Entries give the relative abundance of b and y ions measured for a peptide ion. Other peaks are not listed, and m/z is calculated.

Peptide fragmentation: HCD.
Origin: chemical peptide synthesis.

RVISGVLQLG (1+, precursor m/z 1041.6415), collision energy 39
(256.177, 412) "b2"
(317.182, 152) "y3"
(369.261, 237) "b3"
(456.293, 316) "b4"
(513.314, 431) "b5"
(612.383, 349) "b6"
(725.467, 1000) "b7"
(853.525, 539) "b8"
(966.609, 107) "b9"

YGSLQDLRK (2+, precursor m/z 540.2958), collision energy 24
(147.113, 121) "y1"
(221.092, 319) "b2"
(303.214, 118) "y2"
(308.124, 439) "b3"
(386.737, 217) "y6 2+"
(416.298, 512) "y3"
(430.253, 1000) "y7 2+"
(458.764, 760) "y8 2+"
(467.243, 125) "b8 2+"
(549.267, 98) "b5"
(659.383, 982) "y5"
(664.294, 256) "b6"
(772.468, 346) "y6"
(859.500, 344) "y7"
(916.521, 284) "y8"
(933.479, 238) "b8"

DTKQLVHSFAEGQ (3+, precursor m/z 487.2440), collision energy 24
(147.076, 537) "y1"
(204.098, 383) "y2"
(217.082, 40) "b2"
(333.140, 15) "y3"
(345.177, 14) "b3"
(411.727, 28) "b7 2+"
(455.243, 42) "b8 2+"
(473.235, 27) "b4"
(528.777, 157) "b9 2+"
(551.246, 6) "y5"
(564.296, 622) "b10 2+"
(586.320, 25) "b5"
(622.325, 6) "y11 2+"
(628.817, 1000) "b11 2+"
(657.328, 930) "b12 2+"
(685.388, 39) "b6"
(822.447, 41) "b7"
(909.479, 19) "b8"
(1056.547, 14) "b9"
(1127.584, 8) "b10"

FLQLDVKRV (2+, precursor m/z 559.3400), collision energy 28
(118.086, 25) "y1"
(261.160, 320) "b2"
(274.187, 57) "y2"
(389.218, 328) "b3"
(402.282, 84) "y3"
(429.264, 504) "y7 2+"
(485.806, 421) "y8 2+"
(500.801, 61) "b8 2+"
(501.351, 192) "y4"
(616.378, 542) "y5"
(716.398, 31) "b6"
(729.462, 830) "y6"
(857.520, 1000) "y7"
(970.604, 53) "y8"

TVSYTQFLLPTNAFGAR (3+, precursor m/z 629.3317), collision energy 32
(175.119, 104) "y1"
(201.123, 177) "b2"
(303.178, 35) "y3"
(417.217, 284) "y8 2+"
(450.246, 59) "y4"
(521.283, 64) "y5"
(635.326, 162) "y6"
(680.325, 38) "b6"
(736.374, 124) "y7"
(827.393, 68) "b7"
(833.426, 1000) "y8"
(946.510, 127) "y9"
(1059.595, 55) "y10"

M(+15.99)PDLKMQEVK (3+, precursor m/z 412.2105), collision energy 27
(147.113, 712) "y1"
(245.095, 106) "b2"
(246.181, 688) "y2"
(252.145, 29) "y4 2+"
(317.665, 110) "y5 2+"
(360.122, 130) "b3"
(381.713, 210) "y6 2+"
(438.255, 491) "y7 2+"
(473.206, 106) "b4"
(495.768, 373) "y8 2+"
(503.282, 292) "y4"
(544.294, 1000) "y9 2+"
(634.323, 629) "y5"
(762.418, 210) "y6"
(875.502, 99) "y7"
(990.529, 83) "y8"

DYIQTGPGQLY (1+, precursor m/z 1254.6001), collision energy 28
(182.081, 15) "y1"
(279.098, 117) "b2"
(295.165, 27) "y2"
(392.182, 96) "b3"
(520.240, 68) "b4"
(577.298, 1000) "y5"
(621.288, 145) "b5"
(634.320, 820) "y6"
(678.309, 90) "b6"
(735.367, 500) "y7"
(775.362, 18) "b7"
(832.384, 87) "b8"
(863.426, 196) "y8"
(960.442, 191) "b9"
(976.510, 58) "y9"
(1073.526, 231) "b10"

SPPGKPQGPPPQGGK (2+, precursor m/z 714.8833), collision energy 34
(147.113, 104) "y1"
(185.092, 502) "b2"
(261.156, 126) "y3"
(282.145, 54) "b3"
(339.166, 115) "b4"
(467.261, 137) "b5"
(486.267, 162) "y5"
(583.320, 289) "y6"
(622.841, 290) "y13 2+"
(671.367, 501) "y14 2+"
(680.373, 247) "y7"
(737.394, 441) "y8"
(962.505, 1000) "y10"
(1090.600, 63) "y11"
(1147.622, 177) "y12"
(1244.675, 826) "y13"

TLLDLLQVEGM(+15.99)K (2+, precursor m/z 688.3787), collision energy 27
(147.113, 376) "y1"
(215.139, 1000) "b2"
(328.223, 142) "b3"
(351.170, 250) "y3"
(443.250, 322) "b4"
(480.212, 234) "y4"
(581.313, 433) "y10 2+"
(707.339, 739) "y6"
(820.423, 431) "y7"
(933.507, 342) "y8"
(1048.534, 635) "y9"
(1161.618, 789) "y10"

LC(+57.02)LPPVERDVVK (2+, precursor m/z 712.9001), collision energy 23
(147.113, 126) "y1"
(246.181, 89) "y2"
(274.122, 490) "b2"
(345.250, 94) "y3"
(387.206, 291) "b3"
(471.274, 17) "y8 2+"
(484.259, 24) "b4"
(519.801, 875) "y9 2+"
(576.343, 254) "y10 2+"
(590.313, 74) "b10 2+"
(616.378, 17) "y5"
(639.847, 97) "b11 2+"
(656.358, 110) "y11 2+"
(809.423, 16) "b7"
(941.541, 171) "y8"
(1038.594, 1000) "y9"
(1080.551, 95) "b9"
(1151.678, 104) "y10"
(1179.619, 96) "b10"
(1278.688, 133) "b11"